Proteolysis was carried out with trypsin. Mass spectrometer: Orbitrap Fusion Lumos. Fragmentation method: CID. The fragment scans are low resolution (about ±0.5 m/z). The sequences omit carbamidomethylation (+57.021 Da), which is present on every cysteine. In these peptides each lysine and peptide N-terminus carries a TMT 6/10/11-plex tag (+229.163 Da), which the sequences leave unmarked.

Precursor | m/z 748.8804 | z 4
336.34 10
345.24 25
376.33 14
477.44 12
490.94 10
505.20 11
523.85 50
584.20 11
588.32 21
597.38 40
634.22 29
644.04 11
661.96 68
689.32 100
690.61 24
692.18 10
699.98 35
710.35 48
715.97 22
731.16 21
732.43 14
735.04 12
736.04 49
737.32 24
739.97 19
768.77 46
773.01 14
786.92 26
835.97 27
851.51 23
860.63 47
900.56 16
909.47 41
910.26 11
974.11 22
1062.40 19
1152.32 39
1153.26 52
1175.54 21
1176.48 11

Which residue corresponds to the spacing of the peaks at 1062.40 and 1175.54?
The match is leucine or isoleucine (L/I): gap 113.14, residue mass 113.08.

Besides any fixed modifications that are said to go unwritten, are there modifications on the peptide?
Yes, the peptide bears phosphorylation on S12.

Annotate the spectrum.
376.33 y1 +K, 689.32 y4 +PDT, 345.24 y4++, 523.85 y5++ +K, 597.38 y6++ +F, 661.96 y7++ +E, 909.47 y12++, 1062.40 b8, 1175.54 b9 +I, 835.97 b14++, 974.11 b16++ +EF, 860.63 y12-H3PO4++, 737.32 b13-H3PO4++, 851.51 b15-H3PO4++, 900.56 b15++ or y12-H2O++, 1152.32 b18-H3PO4++ or b17++, 1176.48 b9 13C

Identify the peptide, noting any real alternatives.
VISDSESDIGGS[Phospho]DVEFKPDTK
Confidence: confident, 99%

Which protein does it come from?
DNA mismatch repair protein Msh6 (MSH6, P52701), residues 250 to 270.

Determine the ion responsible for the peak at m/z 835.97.
The peak at m/z 835.97 is assigned to b14++, which represents the first 14 residues (VISDSESDIGGSDV), charge 2+.